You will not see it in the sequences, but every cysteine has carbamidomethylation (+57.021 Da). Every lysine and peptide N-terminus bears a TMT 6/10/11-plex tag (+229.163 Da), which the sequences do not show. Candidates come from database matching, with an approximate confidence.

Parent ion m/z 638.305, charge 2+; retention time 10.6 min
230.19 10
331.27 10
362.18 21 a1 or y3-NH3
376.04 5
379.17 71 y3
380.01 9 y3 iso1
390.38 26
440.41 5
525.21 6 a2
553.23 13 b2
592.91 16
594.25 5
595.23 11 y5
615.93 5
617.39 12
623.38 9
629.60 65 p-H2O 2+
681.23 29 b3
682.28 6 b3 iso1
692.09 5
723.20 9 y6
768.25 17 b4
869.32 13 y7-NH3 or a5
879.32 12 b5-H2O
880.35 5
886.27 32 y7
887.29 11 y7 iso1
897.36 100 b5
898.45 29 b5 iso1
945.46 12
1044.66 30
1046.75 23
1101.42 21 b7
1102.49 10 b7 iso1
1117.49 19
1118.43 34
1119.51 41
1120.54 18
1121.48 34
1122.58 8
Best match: CYQSEFGR
Reliability: 0.99
Monoisotopic mass: 1274.5917 Da
Intensity explained: 59%
Protein match: Annexin A7 (ANXA7, P20073)
Protein's organism: Homo sapiens
Measured neutral mass: 1274.595 Da
Order not shown by the fragments: F6-G7

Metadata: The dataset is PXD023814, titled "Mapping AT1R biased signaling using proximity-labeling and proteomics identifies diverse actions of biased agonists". The sample comes from Homo sapiens. The sample: material: cells (streptavidin-enriched proximity-labeled proteins); genotype: doxycycline-inducible AT1R-APEX overexpression; extract: biotin-streptavidin enrichment; method: TMT multiplexed labeling, Orbitrap. Digest: trypsin. Ion dissociation was performed by CID. Fragment masses are of low resolution, good to about 0.5 m/z.